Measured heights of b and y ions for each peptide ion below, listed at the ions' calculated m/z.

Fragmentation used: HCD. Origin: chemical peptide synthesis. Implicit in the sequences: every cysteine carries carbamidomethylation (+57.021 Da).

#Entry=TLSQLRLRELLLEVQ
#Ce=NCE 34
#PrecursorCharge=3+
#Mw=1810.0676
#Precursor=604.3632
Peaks
[147.076,37%] = y1
[215.139,2%] = b2
[246.145,7%] = y2
[484.804,1%] = b8++
[549.325,2%] = b9++
[605.867,3%] = b10++
[662.409,11%] = b11++
[699.415,1%] = b6
[718.951,15%] = b12++
[755.459,1%] = y12++
[783.472,100%] = b13++
[798.975,6%] = y13++
[833.007,12%] = b14++
END

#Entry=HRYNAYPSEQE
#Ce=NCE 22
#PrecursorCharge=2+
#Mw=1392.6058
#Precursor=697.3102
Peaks
[148.060,2%] = y1
[276.119,20%] = y2
[294.167,8%] = b2
[403.191,3%] = b6++
[405.162,3%] = y3
[451.717,2%] = b7++
[457.231,2%] = b3
[492.194,2%] = y4
[495.233,2%] = b8++
[559.754,11%] = b9++
[571.274,5%] = b4
[589.246,99%] = y5
[623.784,71%] = b10++
[642.311,16%] = b5
[752.310,14%] = y6
[805.374,100%] = b6
[823.347,2%] = y7
[902.427,3%] = b7
[937.390,1%] = y8
[989.459,5%] = b8
[1100.453,4%] = y9
[1118.501,22%] = b9
[1246.560,1%] = b10
[1256.554,2%] = y10
END

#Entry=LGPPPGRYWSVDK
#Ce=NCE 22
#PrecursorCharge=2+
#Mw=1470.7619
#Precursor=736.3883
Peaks
[147.113,17%] = y1
[262.140,17%] = y2
[268.166,4%] = b3
[361.208,5%] = y3
[365.218,4%] = b4
[448.240,7%] = y4
[602.809,5%] = y10++
[651.336,100%] = y11++
[663.336,15%] = b12++
[679.846,25%] = y12++
[1024.536,7%] = b9
[1107.558,6%] = y9
[1204.611,10%] = y10
[1210.637,13%] = b11
[1325.664,13%] = b12
END

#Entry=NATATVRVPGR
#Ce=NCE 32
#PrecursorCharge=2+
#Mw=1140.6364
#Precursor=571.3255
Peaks
[175.119,100%] = y1
[186.087,94%] = b2
[232.140,6%] = y2
[287.135,34%] = b3
[292.685,5%] = y5++
[329.193,95%] = y3
[342.219,10%] = y6++
[358.172,8%] = b4
[392.743,10%] = y7++
[428.262,78%] = y4
[459.220,9%] = b5
[478.785,39%] = y9++
[514.304,31%] = y10++
[558.288,2%] = b6
[584.363,7%] = y5
[683.431,7%] = y6
[714.389,33%] = b7
[784.479,11%] = y7
[813.458,33%] = b8
[855.516,13%] = y8
[910.510,2%] = b9
[956.564,12%] = y9
[967.532,50%] = b10
END

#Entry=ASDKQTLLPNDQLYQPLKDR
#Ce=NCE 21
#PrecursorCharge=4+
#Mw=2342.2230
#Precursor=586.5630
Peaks
[159.076,1%] = b2
[175.119,1%] = y1
[274.103,1%] = b3
[290.146,1%] = y2
[314.692,1%] = y5++
[316.156,2%] = b6++
[372.698,13%] = b7++
[378.722,1%] = y6++
[387.552,1%] = y9+++
[402.198,1%] = b4
[418.241,1%] = y3
[425.895,1%] = y10+++
[429.240,13%] = b8++
[460.253,2%] = y7++
[477.766,1%] = b9++
[496.260,100%] = y12+++
[516.795,2%] = y8++
[530.257,1%] = b5
[533.954,9%] = y13+++
[534.788,1%] = b10++
[571.649,1%] = y14+++
[580.825,2%] = y9++
[592.301,1%] = b11++
[628.378,2%] = y5
[631.305,6%] = b6
[638.338,3%] = y10++
[656.331,1%] = b12++
[690.716,1%] = y17+++
[695.360,5%] = y11++
[712.873,1%] = b13++
[723.711,1%] = b19+++
[729.059,1%] = y18+++
[743.886,82%] = y12++
[744.389,90%] = b7
[756.436,1%] = y6
[758.069,1%] = y19+++
[800.428,6%] = y13++
[856.970,1%] = y14++
[857.473,16%] = b8
[919.500,1%] = y7
[1160.642,1%] = y9
END